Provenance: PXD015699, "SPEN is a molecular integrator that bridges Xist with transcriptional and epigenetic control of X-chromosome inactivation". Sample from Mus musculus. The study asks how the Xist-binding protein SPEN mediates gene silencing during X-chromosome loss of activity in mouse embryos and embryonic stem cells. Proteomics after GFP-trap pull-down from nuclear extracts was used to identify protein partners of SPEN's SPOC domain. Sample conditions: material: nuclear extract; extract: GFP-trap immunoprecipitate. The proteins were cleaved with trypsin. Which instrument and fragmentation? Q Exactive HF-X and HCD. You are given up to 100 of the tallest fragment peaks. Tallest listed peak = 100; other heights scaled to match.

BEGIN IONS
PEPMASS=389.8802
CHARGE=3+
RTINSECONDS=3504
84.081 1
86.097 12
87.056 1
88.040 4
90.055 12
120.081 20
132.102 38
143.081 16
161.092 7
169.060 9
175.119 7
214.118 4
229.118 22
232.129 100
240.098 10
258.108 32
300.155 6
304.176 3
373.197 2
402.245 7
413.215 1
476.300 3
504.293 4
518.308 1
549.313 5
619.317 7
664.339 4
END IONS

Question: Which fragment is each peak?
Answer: y1 +R (175.119) | y3 +NL (402.245) | y4 +F (549.313) | y5 +D (664.339) | b2 +RF (304.176) | b4 +SL (504.293) | b5 +D (619.317) | b3-H2O (373.197) | a4 (476.300) | immonium L/I (86.097) | immonium N (87.056) | immonium D (88.040) | immonium F (120.081)

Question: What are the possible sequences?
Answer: RFSLDFNLR
Chance of being right: 99%